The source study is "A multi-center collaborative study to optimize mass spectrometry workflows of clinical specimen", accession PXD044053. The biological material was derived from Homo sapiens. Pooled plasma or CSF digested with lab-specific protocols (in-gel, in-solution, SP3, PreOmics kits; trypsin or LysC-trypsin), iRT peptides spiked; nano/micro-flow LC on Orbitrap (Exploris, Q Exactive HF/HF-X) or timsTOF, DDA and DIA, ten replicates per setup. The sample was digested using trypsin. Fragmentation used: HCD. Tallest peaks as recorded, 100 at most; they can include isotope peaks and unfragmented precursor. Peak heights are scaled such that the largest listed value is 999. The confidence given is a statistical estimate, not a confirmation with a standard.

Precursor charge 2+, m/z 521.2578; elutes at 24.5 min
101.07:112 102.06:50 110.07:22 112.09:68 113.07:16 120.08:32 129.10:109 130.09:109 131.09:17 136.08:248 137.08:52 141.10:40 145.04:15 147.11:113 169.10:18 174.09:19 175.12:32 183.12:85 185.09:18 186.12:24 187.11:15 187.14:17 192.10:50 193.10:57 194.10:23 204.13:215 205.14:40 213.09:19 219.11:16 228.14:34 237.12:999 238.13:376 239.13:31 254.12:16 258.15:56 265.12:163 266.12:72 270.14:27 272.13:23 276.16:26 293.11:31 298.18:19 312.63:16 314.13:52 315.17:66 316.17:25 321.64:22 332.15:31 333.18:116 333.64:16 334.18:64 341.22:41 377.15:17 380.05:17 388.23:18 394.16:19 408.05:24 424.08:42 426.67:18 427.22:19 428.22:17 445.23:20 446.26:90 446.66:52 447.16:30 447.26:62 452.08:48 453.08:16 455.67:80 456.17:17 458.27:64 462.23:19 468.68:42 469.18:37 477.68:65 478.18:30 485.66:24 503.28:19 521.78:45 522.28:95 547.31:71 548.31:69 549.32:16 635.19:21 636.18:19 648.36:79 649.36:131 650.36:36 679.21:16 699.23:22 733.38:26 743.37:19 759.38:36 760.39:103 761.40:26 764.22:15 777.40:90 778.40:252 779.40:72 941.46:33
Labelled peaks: y1 +K(cam) = 204.13, y2 +E = 333.18, y3 +L = 446.26, y4 +T = 547.31, y5 +T = 648.36, y6 +E = 777.40, b2 +TY = 265.12, b3 +E = 394.16, y1-18 = 186.12, y1-17 = 187.11, a2 = 237.12, int. YE = 293.11, int. ETT-18 = 314.13, int. ETT = 332.15, int. ETTL = 445.23, E immonium = 102.06, Y immonium = 136.08, Y immonium 13C = 137.08, y1 13C = 205.14, a2 13C = 238.13, a2 13C2 = 239.13, b2 13C = 266.12
Peptide: TYETTLEK(cam)
Match confidence: 0.55
Runners-up: TYETTLE(cam)K (0.20)
The peaks do not settle the modification site.
Neutral mass: 1040.501 Da